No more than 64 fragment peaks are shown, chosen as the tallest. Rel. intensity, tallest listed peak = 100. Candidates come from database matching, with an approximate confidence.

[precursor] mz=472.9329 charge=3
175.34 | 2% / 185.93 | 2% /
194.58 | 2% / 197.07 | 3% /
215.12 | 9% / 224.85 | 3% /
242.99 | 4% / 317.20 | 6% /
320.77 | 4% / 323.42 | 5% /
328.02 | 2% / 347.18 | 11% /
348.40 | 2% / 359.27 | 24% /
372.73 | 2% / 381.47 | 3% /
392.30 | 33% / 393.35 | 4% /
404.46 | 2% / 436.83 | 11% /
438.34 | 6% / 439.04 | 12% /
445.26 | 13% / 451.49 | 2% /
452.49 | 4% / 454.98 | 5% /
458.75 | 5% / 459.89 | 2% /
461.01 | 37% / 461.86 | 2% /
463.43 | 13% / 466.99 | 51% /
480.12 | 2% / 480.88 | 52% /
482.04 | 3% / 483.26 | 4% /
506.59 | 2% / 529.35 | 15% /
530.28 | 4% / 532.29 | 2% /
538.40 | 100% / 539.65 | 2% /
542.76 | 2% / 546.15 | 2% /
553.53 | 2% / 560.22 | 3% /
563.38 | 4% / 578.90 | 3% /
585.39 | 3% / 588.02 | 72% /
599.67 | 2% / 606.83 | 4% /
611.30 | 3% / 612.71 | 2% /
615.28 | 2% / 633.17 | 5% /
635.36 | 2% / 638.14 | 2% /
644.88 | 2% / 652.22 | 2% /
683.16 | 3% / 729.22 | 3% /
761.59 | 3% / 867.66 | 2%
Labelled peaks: y_3 347.18; y_5 532.29; y_6 633.17; y_6 2+ 317.20; y_8 2+ 445.26; y_9 2+ 480.88; y_10 2+ 538.40; y_10 3+ 359.27; y_11 2+ 588.02; y_11 3+ 392.30; b_2 242.99; y_10-H2O 2+ 529.35; b_4-H2O 439.04; a_2 215.12; precursor-H2O 3+ 466.99
Top hit: ELVDAQKTGKTAR, 0.99
Error: +2.6 ppm
Share of listed intensity explained: 68%
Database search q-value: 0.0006
Protein's organism: Trichococcus patagoniensis

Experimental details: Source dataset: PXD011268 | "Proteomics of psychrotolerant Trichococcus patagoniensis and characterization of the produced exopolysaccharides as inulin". The sample was sourced from Trichococcus patagoniensis. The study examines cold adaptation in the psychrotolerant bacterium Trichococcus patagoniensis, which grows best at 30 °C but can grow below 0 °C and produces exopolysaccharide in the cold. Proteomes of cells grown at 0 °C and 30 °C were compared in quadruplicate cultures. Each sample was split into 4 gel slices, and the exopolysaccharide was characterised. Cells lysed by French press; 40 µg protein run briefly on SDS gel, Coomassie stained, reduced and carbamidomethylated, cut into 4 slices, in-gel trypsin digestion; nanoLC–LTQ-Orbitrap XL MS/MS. Conditions of this sample: strain: DSM 18806T; material: cells; treatment: growth at 30 °C; extract: French press lysate, in-gel tryptic digest; fraction: gel slice d. The protease used was trypsin. Acquired with CID fragmentation. Low-resolution MS/MS; allow 0.5 m/z on fragment masses.